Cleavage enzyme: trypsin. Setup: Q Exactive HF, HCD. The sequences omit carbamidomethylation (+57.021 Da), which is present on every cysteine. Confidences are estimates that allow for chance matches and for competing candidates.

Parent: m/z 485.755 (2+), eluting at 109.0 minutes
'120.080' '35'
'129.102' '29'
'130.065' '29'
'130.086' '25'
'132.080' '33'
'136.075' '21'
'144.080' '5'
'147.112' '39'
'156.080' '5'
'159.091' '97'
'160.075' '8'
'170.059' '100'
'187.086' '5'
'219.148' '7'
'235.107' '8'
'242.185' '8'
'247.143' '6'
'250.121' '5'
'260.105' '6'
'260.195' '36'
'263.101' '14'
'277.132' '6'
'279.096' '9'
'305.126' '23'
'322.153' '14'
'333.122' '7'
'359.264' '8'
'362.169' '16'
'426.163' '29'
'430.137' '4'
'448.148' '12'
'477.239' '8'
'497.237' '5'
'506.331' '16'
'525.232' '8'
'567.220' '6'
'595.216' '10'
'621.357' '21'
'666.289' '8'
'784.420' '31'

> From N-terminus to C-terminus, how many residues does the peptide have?
7 amino acid residues.

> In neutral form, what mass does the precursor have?
With 1.00728 as the proton mass, (m/z − 1.00728) × 2 = 969.495 Da.

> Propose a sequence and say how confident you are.
WYDFVLK 99%

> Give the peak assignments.
y1 (147.112), y2 (260.195), y3 (359.264), y4 (506.331), y5 (621.357), y6 (784.420), y1-H2O (129.102), y1-NH3 (130.086), y2-H2O (242.185), a2 (322.153), precursor-NH3²⁺ (477.239), internal-FV-CO (219.148), internal-DF-CO (235.107), internal-FV (247.143), internal-DF (263.101), internal-YD (279.096), internal-DFV (362.169), internal-YDF (426.163), internal-YDFV (525.232), imm(F) (120.080), imm(Y) (136.075), imm(W) (159.091)

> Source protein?
Sphingoid long-chain bases kinase 2, mitochondrial (LCKB2, O82359, Arabidopsis thaliana), residues 297 to 303 (other genes whose proteins hold it: 1).

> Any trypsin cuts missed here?
None were missed.

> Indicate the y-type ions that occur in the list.
y1, y2, y3, y4, y5 and y6.

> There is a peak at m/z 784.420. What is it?
The signal at m/z 784.420 corresponds to y6, namely the last 6 residues (YDFVLK), charge 1+.